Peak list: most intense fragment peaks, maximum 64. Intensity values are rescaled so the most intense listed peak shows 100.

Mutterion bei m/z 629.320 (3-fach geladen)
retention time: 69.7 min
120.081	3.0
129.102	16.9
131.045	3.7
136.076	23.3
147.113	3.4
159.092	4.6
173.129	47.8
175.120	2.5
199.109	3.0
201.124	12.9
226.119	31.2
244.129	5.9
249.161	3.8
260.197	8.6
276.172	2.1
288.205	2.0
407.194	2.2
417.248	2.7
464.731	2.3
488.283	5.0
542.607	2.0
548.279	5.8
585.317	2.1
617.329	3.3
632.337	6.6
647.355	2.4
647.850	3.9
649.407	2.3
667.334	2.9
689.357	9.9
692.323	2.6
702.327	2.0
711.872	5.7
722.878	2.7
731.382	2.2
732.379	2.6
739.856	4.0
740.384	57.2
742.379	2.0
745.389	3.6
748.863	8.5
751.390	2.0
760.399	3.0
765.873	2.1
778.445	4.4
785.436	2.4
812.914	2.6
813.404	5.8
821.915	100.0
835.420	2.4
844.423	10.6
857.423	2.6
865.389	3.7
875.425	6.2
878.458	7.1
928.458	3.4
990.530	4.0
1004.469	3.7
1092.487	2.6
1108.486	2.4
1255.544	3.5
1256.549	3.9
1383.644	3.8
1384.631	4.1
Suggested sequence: (+43.01)-SIYGERFPDENFKLK
Certainty: 99%
Modified residues: carbamylation on the N-terminus | Chemical formula: C86H128N22O26 | Calculated mass: 1884.9370 Da | Explained intensity: 59% | Species: Homo sapiens | Neutral mass: 1884.938 Da
Ions assigned: 120.081 -> imm F, 129.102 -> y1-H2O, 131.045 -> b1, 136.076 -> imm Y, 147.113 -> y1, 226.119 -> b2-H2O, 244.129 -> b2, 260.197 -> y2, 276.172 -> internal FK, 407.194 -> b3, 548.279 -> y13(3+), 647.355 -> y10(2+), 649.407 -> y5, 711.872 -> y11(2+), 731.382 -> y12-H2O(2+), 740.384 -> y12(2+), 778.445 -> y6, 812.914 -> y13-H2O(2+), 813.404 -> y13-NH3(2+), 821.915 -> y13(2+), 878.458 -> y14(2+), 990.530 -> y8

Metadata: The sample analysed here came from Homo sapiens. Sample conditions: clinical group: histologically normal; time: fetal; material: liver; extract: basic reversed-phase peptide fractionation; method: basic reversed-phase fractionation, LTQ Orbitrap Elite; fraction: 10. Digestion of the proteins employed trypsin. Fragmented using HCD.